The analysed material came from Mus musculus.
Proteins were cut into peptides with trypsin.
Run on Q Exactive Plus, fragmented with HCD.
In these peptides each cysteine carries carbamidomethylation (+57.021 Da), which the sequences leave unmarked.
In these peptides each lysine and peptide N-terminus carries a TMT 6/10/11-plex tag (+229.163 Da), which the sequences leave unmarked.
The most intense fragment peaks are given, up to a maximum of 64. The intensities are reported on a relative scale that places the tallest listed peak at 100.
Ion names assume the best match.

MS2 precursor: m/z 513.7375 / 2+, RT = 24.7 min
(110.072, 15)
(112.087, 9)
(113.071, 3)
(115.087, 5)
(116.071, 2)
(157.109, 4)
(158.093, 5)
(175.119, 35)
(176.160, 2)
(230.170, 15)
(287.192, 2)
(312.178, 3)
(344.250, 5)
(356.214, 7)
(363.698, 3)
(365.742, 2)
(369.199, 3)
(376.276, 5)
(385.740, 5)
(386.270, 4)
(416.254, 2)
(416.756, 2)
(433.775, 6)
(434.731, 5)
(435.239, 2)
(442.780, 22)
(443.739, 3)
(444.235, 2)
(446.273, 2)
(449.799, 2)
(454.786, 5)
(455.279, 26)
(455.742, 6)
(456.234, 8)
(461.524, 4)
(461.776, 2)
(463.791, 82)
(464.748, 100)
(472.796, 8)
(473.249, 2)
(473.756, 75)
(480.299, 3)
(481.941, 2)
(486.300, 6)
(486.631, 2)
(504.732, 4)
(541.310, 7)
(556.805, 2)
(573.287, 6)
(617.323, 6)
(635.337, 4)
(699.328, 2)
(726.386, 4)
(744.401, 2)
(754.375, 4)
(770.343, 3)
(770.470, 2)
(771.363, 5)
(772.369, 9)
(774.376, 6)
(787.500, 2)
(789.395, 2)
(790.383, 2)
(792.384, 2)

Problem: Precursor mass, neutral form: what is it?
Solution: Subtract 1.00728 from the m/z and multiply the result by 2: 1025.460 Da.

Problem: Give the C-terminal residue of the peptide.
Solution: R (arginine).

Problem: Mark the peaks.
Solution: 175.119 (y1); 312.178 (y2); 369.199 (y3); 573.287 (y5); 287.192 (b1); 157.109 (y1-H2O); 158.093 (y1-NH3); 356.214 (b2-H3PO4); 617.323 (b5-H3PO4); 464.748 (parent-H3PO4 2+); 504.732 (parent-H2O 2+); 110.072 (imm H); 112.087 (imm R-NH3); 230.170 (whole tag)

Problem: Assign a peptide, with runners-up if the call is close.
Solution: GS(ph)GFGHR
Assignment confidence: 90%
Also possible: -

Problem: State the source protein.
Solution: Gap junction beta-1 protein (Gjb1, P28230), residues 232 to 238.

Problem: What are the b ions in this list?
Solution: b1.